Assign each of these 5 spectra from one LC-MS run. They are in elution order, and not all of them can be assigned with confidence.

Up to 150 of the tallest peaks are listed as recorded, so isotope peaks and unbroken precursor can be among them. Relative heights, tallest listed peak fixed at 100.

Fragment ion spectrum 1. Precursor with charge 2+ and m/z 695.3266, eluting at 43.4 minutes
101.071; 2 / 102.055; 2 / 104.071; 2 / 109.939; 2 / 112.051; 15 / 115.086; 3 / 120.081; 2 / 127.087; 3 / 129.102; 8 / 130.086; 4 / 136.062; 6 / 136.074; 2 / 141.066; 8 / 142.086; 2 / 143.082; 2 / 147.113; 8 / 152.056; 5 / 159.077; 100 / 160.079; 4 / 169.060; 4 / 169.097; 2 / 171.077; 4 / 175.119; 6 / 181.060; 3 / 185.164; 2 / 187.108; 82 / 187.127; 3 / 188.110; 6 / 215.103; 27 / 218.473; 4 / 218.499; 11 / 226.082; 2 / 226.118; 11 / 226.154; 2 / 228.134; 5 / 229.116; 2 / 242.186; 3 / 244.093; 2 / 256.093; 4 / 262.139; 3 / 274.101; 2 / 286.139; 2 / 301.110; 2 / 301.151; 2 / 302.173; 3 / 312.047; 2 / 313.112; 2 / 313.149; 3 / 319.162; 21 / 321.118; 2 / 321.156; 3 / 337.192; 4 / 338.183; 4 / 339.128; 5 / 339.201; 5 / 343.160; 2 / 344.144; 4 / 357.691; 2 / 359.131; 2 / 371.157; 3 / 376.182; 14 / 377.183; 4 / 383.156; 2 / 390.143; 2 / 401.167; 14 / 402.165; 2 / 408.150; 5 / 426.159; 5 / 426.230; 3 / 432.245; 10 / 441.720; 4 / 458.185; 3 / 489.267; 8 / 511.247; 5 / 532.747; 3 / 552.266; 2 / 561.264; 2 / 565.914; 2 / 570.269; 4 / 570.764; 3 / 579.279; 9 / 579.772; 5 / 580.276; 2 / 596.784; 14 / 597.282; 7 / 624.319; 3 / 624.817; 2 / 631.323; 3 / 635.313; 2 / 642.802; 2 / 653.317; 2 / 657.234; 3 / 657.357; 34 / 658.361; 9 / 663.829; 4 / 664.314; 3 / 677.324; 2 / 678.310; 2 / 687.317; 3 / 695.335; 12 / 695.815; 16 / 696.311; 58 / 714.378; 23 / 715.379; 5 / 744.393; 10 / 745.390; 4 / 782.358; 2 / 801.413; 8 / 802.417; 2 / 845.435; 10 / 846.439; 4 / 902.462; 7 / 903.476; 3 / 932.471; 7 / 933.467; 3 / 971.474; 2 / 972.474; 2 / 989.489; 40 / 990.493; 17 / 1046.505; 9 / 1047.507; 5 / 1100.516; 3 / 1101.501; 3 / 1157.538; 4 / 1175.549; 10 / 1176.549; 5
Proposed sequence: DVE[+57.0215]GSTSPQIGDK (moderate)
Annotation: 147.113 y1; 262.139 y2; 319.162 y3; 432.245 y4; 657.357 y6; 744.393 y7; 845.435 y8; 932.471 y9; 989.489 y10; 1175.549 y11; 215.103 b2; 401.167 b3; 458.185 b4; 129.102 y1-H2O; 130.086 y1-NH3; 301.151 y3-H2O; 971.474 y10-H2O; 1157.538 y11-H2O; 579.279 y11-H2O++; 579.772 y11-NH3++; 383.156 b3-H2O; 187.108 a2; 226.082 int(E[+57.0215]G-H2O); 226.118 int(PQ); 244.093 int(E[+57.0215]G); 286.139 int(VE[+57.0215]); 313.149 int(SPQ); 339.201 int(PQI); 343.160 int(VE[+57.0215]G); 511.247 int(PQIGD); 101.071 immonium Q; 188.110 a2 isotope; 580.276 y11-NH3++ isotope; 658.361 y6 isotope; 745.390 y7 isotope; 846.439 y8 isotope; 933.467 y9 isotope; 972.474 y10-H2O isotope; 990.493 y10 isotope; 1176.549 y11 isotope

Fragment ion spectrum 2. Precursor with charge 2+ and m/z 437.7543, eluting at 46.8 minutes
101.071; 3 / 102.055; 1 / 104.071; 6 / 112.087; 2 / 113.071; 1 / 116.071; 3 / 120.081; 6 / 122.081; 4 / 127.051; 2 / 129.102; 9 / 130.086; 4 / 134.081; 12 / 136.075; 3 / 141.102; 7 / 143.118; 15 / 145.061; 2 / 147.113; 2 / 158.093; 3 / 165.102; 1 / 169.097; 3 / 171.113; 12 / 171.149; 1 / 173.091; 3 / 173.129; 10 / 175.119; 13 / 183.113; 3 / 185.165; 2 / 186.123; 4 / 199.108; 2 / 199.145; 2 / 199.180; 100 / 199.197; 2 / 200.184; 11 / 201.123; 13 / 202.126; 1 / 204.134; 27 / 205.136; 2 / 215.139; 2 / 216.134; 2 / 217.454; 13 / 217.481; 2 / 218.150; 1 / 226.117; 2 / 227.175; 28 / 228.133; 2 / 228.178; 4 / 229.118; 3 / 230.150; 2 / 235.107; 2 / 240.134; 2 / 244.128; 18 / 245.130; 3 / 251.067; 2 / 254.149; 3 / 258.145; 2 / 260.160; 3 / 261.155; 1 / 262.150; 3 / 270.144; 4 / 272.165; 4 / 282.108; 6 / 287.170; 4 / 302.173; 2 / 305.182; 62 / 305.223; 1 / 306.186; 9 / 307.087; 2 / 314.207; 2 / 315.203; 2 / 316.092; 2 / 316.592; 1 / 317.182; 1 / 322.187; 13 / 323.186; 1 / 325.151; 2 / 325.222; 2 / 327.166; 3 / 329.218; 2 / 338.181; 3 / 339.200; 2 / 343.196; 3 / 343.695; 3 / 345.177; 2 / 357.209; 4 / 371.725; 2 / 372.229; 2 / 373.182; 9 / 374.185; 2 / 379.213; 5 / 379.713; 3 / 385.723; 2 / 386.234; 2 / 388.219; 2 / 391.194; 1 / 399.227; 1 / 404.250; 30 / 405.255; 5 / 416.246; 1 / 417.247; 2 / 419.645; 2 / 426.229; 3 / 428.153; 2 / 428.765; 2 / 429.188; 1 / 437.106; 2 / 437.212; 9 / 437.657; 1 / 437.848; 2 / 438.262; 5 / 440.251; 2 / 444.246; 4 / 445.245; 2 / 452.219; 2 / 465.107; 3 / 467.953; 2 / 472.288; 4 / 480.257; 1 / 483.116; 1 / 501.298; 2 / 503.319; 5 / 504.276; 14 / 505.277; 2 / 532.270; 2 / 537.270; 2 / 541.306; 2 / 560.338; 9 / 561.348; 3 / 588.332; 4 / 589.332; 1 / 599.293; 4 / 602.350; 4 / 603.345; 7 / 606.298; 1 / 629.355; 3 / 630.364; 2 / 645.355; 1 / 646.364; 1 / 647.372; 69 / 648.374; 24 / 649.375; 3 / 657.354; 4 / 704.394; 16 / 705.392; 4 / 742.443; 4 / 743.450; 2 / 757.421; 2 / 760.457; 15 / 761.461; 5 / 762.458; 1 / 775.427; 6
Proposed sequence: VATSKTS[-18.0106]AK (very low)
Annotation: 147.113 y1; 218.150 y2; 287.170 y3; 388.219 y4; 603.345 y6; 302.173 y6++; 704.394 y7; 775.427 y8; 171.113 b2; 272.165 b3; 588.332 b6; 657.354 b7; 129.102 y1-H2O; 130.086 y1-NH3; 201.123 y2-NH3; 270.144 y3-NH3; 757.421 y8-H2O; 379.213 y8-H2O++; 254.149 b3-H2O; 143.118 a2; 560.338 a6; 202.126 y2-NH3 isotope; 379.713 y8-H2O++ isotope; 589.332 b6 isotope; 705.392 y7 isotope

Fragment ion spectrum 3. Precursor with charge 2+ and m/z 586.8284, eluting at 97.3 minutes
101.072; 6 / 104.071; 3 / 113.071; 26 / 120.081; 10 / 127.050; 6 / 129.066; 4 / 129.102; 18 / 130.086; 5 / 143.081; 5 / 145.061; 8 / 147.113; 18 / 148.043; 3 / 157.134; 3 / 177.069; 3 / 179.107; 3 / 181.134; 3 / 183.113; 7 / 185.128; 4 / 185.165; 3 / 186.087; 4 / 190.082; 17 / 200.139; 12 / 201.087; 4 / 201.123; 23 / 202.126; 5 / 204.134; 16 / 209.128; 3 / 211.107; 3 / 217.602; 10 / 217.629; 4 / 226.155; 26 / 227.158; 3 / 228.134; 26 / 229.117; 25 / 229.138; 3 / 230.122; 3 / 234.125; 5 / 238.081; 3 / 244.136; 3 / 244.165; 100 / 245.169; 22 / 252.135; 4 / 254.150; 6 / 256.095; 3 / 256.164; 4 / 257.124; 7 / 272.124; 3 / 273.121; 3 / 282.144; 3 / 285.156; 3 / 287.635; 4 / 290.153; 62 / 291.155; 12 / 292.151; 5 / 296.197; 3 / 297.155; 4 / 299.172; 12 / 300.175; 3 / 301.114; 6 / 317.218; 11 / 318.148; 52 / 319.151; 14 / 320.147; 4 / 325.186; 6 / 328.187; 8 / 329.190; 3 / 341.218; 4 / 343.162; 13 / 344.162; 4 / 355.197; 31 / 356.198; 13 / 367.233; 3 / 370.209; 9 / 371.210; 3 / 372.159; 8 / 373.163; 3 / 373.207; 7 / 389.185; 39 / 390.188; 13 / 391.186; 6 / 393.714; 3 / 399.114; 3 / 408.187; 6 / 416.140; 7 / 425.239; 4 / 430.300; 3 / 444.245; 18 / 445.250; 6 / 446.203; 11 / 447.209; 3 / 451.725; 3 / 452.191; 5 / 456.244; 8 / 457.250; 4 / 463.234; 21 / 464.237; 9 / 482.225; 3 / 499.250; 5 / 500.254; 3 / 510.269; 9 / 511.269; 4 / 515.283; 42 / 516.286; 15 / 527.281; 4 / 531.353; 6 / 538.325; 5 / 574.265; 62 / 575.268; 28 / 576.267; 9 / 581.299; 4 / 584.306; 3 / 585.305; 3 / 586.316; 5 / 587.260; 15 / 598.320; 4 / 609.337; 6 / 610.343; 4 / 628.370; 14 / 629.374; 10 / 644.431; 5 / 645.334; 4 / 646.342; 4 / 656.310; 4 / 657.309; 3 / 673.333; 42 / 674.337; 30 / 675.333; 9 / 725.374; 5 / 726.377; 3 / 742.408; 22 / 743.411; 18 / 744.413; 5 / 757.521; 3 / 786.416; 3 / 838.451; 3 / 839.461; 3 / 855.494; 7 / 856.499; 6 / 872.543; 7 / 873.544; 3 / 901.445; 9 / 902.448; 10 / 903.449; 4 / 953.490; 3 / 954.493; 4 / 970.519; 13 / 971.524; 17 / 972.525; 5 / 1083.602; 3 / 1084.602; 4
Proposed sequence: [+57.0215]-DQDLITIIGK (very low); or D[+57.0215]QDLITIIGK (very low)
Annotation, taking the likeliest candidate: 147.113 y1; 204.134 y2; 317.218 y3; 430.300 y4; 531.353 y5; 644.431 y6; 757.521 y7; 872.543 y8; 301.114 b2; 416.140 b3; 129.102 y1-H2O; 130.086 y1-NH3; 399.114 b3-NH3; 145.061 a1; 273.121 a2; 101.072 immonium Q; 873.544 y8 isotope

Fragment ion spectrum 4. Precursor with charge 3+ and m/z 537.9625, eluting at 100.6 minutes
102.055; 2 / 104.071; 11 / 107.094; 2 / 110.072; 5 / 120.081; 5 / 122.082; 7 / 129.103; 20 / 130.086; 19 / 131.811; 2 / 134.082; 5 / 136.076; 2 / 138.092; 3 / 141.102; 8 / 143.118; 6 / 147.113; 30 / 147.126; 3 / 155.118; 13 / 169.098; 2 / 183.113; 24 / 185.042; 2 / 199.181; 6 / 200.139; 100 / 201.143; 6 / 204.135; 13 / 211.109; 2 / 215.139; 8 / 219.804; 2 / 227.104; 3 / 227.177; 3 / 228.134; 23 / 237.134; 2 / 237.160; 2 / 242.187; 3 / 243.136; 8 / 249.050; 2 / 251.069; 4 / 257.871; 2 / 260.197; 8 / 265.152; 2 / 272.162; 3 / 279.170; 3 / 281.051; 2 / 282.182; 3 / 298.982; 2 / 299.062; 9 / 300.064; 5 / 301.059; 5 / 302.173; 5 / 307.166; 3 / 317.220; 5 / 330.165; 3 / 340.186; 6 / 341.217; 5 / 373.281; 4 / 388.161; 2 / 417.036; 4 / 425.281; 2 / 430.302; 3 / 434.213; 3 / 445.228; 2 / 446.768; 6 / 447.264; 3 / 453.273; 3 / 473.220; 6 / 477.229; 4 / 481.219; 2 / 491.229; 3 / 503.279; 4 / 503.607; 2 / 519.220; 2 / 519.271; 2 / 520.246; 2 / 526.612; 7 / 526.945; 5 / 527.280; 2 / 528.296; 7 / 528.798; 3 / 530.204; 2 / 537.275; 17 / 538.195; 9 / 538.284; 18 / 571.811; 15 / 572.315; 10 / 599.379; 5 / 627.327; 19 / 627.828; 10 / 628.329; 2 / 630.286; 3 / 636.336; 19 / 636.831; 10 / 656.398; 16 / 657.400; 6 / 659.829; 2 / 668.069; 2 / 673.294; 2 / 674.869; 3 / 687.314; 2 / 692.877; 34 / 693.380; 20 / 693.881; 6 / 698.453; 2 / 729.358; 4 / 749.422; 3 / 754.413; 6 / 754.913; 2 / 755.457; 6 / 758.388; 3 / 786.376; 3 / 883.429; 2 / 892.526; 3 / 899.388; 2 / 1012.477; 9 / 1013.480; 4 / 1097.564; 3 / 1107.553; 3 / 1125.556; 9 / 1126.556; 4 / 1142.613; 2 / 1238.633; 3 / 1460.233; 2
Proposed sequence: NLLESYHVPE[+57.0215]LIK (low); or NLLESYH[+57.0215]VPELIK (very low)
Annotation, taking the likeliest candidate: 147.113 y1; 260.197 y2; 373.281 y3; 656.398 y5; 755.457 y6; 892.526 y7; 446.768 y7++; 528.296 y8++; 1142.613 y9; 571.811 y9++; 636.336 y10++; 692.877 y11++; 749.422 y12++; 228.134 b2; 341.217 b3; 129.103 y1-H2O; 130.086 y1-NH3; 242.187 y2-H2O; 627.327 y10-H2O++; 211.109 b2-NH3; 200.139 a2; 199.181 int(LL-CO); 215.139 int(LE-CO); 227.177 int(LL); 237.134 int(HV); 243.136 int(LE); 330.165 int(LES); 388.161 int(SYH); 102.055 immonium E; 110.072 immonium H; 136.076 immonium Y; 201.143 a2 isotope; 528.798 y8++ isotope; 572.315 y9++ isotope; 627.828 y10-H2O++ isotope; 628.329 y10-H2O++ 2nd isotope; 657.400 y5 isotope; 693.380 y11++ isotope; 693.881 y11++ 2nd isotope

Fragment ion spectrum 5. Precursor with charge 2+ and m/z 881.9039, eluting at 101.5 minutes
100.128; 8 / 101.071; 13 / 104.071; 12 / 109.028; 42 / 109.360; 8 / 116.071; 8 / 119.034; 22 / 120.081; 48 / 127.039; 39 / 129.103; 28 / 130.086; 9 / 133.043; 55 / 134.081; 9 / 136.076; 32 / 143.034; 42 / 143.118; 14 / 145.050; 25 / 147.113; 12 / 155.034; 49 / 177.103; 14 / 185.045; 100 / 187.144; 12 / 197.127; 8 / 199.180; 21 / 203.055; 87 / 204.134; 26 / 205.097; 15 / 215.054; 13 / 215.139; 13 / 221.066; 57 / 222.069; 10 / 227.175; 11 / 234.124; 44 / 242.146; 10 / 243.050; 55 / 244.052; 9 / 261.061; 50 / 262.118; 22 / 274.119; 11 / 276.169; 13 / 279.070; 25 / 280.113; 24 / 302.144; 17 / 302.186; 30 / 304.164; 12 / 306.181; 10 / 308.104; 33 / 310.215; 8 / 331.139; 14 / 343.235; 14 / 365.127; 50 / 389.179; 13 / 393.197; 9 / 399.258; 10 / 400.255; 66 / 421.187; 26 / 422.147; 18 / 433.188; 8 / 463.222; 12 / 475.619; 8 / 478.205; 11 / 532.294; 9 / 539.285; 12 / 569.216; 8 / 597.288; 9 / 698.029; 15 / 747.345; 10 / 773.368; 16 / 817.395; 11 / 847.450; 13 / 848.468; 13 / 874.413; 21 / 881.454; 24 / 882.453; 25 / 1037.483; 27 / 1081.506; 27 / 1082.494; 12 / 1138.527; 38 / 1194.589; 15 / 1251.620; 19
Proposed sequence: GFC[+57.0215]FITYTDE[+57.0215]EPVK (very low); or GFC[+57.0215]FITYTDEE[+57.0215]PVK (very low); or GFC[+57.0215]FITYTD[+57.0215]EEPVK (very low)
Annotation, taking the likeliest candidate: 147.113 y1; 343.235 y3; 773.368 y6; 874.413 y7; 1037.483 y8; 1138.527 y9; 1251.620 y10; 205.097 b2; 365.127 b3; 129.103 y1-H2O; 130.086 y1-NH3; 177.103 a2; 120.081 immonium F; 133.043 immonium C(cam); 136.076 immonium Y

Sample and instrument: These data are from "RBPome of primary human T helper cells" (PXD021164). The sample was obtained from Homo sapiens. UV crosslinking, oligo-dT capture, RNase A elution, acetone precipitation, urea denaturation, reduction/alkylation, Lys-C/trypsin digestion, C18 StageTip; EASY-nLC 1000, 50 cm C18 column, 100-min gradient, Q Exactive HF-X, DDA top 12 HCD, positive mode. enzyme=trypsin. For these spectra the fragmentation method was HCD.